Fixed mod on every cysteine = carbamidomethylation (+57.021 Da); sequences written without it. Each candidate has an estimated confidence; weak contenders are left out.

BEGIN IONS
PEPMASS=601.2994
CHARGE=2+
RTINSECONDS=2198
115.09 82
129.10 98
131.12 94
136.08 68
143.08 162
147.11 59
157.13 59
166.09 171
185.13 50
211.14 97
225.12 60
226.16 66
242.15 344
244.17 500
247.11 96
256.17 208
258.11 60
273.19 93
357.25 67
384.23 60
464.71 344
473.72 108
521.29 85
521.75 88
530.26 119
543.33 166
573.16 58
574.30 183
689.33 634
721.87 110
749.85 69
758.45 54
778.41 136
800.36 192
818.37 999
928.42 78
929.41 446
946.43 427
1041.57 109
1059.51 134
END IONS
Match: AALQEN(deam)GCLPK
Probability correct: 0.99
Modifications: deamidation on N6
Calculated mass: 1200.5809 Da
Protein's organism: Cricetulus griseus
Order taken from the database: G7-C8
Marked peaks: [(115.09, "a2"), (129.10, "y1-H2O"), (143.08, "b2"), (147.11, "y1"), (157.13, "internal AL-CO"), (185.13, "internal AL"), (211.14, "internal LP"), (226.16, "y2-H2O"), (242.15, "internal LQ"), (244.17, "y2"), (256.17, "b3"), (258.11, "internal QE"), (357.25, "y3"), (384.23, "b4"), (464.71, "y8-H2O^2+"), (473.72, "y8^2+"), (521.75, "y9-NH3^2+"), (530.26, "y9^2+"), (574.30, "y5"), (689.33, "y6"), (800.36, "y7-H2O"), (818.37, "y7"), (928.42, "y8-H2O"), (929.41, "y8-NH3"), (946.43, "y8"), (1059.51, "y9")]

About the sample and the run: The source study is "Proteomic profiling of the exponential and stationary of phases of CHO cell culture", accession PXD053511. The sample is from Cricetulus griseus. Sample details: strain: CHO-K1GS (non-antibody producing); material: cell pellet; medium: CD FortiCHO with 4 mM L-glutamine; treatment: cycloheximide before harvest; dose: 100 µg/ml for 5 min; time: 96 h (exponential phase). The digestion used trypsin. Instrument: Orbitrap Eclipse; fragmentation: HCD.